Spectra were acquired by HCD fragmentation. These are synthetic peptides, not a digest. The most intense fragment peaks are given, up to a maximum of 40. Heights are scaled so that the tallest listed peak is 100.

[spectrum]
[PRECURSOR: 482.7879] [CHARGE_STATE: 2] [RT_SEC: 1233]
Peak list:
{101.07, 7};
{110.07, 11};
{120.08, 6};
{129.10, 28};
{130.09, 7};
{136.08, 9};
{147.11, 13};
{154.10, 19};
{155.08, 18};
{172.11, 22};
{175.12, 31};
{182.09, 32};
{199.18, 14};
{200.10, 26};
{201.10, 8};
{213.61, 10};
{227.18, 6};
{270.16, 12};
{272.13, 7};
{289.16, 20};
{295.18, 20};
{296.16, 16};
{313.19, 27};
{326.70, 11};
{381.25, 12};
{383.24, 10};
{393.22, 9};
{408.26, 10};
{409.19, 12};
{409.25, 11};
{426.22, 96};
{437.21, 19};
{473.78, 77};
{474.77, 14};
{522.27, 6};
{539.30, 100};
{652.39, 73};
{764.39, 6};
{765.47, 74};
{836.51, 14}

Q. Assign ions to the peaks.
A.
175.12,y1
289.16,y2
426.22,y3
539.30,y4
270.16,y4^2+
652.39,y5
326.70,y5^2+
765.47,y6
383.24,y6^2+
836.51,y7
200.10,b2
313.19,b3
272.13,y2-NH3
409.19,y3-NH3
522.27,y4-NH3
182.09,b2-H2O
295.18,b3-H2O
296.16,b3-NH3
408.26,b4-H2O
409.25,b4-NH3
101.07,a1
172.11,a2
473.78,prec-H2O^2+
199.18,internal-LL-CO
227.18,internal-LL
110.07,H immonium

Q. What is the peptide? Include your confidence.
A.
#1 QALLIHNR - almost certain

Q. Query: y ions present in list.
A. y1, y2, y3, y4, y5, y6 and y7.

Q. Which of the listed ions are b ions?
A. b2 and b3.